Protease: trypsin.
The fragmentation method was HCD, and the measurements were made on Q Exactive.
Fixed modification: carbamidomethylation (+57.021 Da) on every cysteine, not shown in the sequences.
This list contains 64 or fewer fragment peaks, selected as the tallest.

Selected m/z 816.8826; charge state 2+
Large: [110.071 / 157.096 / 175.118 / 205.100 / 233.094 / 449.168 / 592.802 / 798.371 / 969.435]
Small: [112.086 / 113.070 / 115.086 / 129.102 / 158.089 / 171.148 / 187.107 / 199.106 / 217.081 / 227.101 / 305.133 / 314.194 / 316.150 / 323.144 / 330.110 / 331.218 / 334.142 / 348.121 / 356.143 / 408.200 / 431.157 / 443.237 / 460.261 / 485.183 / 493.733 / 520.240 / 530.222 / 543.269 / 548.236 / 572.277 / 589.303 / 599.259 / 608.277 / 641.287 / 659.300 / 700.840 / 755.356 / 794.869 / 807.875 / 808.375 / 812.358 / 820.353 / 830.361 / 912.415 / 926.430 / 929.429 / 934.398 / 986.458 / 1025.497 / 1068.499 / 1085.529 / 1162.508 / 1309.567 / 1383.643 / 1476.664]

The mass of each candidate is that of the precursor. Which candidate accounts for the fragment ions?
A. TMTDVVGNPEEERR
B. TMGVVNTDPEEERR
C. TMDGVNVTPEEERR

Answer A: TMTDVVGNPEEERR. Count of matched b and y ions: 14 for A, 6 for B and 7 for C.

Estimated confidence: very strong, 99%
Ion assignments:
112.086	immonium R-NH3
129.102	internal-VG-CO
157.096	internal-VG
158.089	y1-NH3
175.118	y1
199.106	internal-PE-CO
205.100	a2
217.081	internal-TD
227.101	internal-PE
233.094	b2
314.194	y2-NH3
316.150	internal-TDV
330.110	internal-MTD-H2O
331.218	y2
334.142	b3
348.121	internal-MTD
356.143	internal-PEE
431.157	b4-H2O
443.237	y3-NH3
449.168	b4
460.261	y3
485.183	internal-PEEE
493.733	y8++
520.240	a5
530.222	b5-H2O
543.269	y9++
548.236	b5
572.277	y4-NH3
589.303	y4
592.802	y10++
641.287	internal-PEEER
700.840	y12++
798.371	y6-NH3
807.875	precursor-H2O++
808.375	precursor-NH3++
912.415	y7-NH3
969.435	y8-NH3
986.458	y8
1068.499	y9-NH3
1085.529	y9
1383.643	y12-NH3